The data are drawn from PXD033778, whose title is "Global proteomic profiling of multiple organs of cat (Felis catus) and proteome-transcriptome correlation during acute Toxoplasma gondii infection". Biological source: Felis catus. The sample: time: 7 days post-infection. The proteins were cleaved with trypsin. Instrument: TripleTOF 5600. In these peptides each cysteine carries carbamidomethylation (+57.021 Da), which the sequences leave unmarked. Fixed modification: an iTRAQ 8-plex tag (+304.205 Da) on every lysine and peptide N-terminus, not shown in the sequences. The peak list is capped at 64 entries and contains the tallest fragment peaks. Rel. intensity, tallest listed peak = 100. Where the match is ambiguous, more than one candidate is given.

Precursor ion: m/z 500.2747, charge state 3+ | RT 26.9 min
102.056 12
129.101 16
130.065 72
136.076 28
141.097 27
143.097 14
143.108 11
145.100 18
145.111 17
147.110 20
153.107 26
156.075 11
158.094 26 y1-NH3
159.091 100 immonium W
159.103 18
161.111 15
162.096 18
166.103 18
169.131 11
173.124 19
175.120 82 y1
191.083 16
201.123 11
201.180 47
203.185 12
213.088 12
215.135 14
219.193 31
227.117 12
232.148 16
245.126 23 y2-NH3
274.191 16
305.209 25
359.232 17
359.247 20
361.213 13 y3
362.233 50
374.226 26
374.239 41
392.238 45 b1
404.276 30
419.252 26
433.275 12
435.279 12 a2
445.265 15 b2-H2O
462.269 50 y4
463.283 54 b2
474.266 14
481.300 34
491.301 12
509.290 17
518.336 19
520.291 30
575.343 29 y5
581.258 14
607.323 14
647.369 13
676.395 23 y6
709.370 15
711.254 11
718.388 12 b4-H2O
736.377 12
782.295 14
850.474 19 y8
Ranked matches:
1. SAWSSTLTVSR (prob. 99%)
PTMs: only the fixed ones; Calculated monoisotopic mass: 1497.8094 Da; Precursor mass error: -4.8 ppm; Share of listed intensity explained: 33%; Bond coverage: 8 of 10; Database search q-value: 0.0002; Source protein: DLG associated protein 1 (DLGAP1, A0ABI7WBI1); Location: 277-287; Taxon: Felis catus; Neutral mass: 1497.802 Da